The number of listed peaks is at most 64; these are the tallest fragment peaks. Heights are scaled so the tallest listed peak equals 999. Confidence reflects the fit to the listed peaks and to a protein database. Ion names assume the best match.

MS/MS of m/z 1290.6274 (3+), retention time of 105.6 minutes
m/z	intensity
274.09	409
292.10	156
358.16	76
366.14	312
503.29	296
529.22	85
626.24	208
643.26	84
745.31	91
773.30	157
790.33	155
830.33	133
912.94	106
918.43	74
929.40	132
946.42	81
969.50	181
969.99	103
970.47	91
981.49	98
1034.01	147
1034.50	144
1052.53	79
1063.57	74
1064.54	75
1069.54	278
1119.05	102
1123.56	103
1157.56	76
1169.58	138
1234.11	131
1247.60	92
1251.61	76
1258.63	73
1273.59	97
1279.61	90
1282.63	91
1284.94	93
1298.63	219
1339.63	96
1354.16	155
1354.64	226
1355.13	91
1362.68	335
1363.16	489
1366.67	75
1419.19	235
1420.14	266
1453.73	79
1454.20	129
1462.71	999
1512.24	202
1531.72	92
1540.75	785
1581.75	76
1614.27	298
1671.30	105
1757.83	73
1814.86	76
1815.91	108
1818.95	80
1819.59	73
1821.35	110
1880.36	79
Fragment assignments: 358.16 is b3, 503.29 is y4, 529.22 is b5, 626.24 is b6-NH3, 643.26 is b6, 773.30 is b7-NH3, 790.33 is b7, 830.33 is b8-NH3, 912.94 is y16^2, 918.43 is a9, 929.40 is b9-NH3, 946.42 is b9, 969.50 is y17^2, 981.49 is y8, 1034.01 is y18^2, 1034.50 is y9-H2O, 1052.53 is y9, 1069.54 is y19^2, 1119.05 is y20^2, 1123.56 is y10, 1169.58 is y21^2, 1234.11 is y22^2, 1284.94 is prec-NH3^3, 1298.63 is y23^2, 1339.63 is y12, 1354.16 is y24-NH3^2, 1362.68 is y24^2, 1419.19 is y25^2, 1453.73 is y26-H2O^2, 1454.20 is y26-NH3^2, 1462.71 is y26^2, 1512.24 is y27^2, 1540.75 is y28^2, 1614.27 is y29^2, 1671.30 is y30^2
Proposed peptide: IEDGNNFGVSIQEETVAELRTVESEAASYLDQISR (99%)
Error: +0.0 ppm | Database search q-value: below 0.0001 | Protein: Proteasome activator complex subunit 3 (PSME3, P61289) | Residues: 147-181 | Species: Homo sapiens | Neutral mass: 3868.860 Da

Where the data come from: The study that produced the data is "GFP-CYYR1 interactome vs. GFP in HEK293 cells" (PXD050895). Sample: Homo sapiens. Experimental condition: strain: HEK293; material: cell lysate; extract: GFP-Trap affinity pull-down. Protein cleavage by trypsin. Fragmentation: HCD; instrument: Q Exactive HF-X.